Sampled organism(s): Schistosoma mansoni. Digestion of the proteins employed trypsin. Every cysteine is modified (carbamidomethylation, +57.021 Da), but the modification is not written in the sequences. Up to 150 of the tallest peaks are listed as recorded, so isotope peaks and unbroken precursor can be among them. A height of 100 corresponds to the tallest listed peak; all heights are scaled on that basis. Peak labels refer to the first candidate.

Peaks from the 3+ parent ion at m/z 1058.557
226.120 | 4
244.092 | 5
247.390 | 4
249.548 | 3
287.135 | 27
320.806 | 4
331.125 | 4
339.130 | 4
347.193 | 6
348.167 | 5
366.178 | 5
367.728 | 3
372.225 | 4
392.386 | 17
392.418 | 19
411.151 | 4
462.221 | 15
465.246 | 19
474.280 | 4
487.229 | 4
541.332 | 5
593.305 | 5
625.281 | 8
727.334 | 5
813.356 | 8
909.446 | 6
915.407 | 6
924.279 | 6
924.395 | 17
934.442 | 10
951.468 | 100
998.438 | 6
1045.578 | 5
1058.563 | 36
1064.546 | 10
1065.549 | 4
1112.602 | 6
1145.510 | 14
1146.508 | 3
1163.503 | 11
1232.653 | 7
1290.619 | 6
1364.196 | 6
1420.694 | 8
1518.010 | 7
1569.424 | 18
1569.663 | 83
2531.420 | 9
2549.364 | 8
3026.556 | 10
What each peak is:
- 465.246: y4
- 593.305: y5
- 951.468: y8
- 1064.546: y9
- 287.135: b3
- 934.442: y8-NH3
- 1290.619: y11-NH3
- 1058.563: precursor³⁺
- 487.229: int(PNFQ)
- 1065.549: y9 isotope
Best hit: TNAINAVKLGELLNNSTLQDIPNFQGFNK (confidence 60%)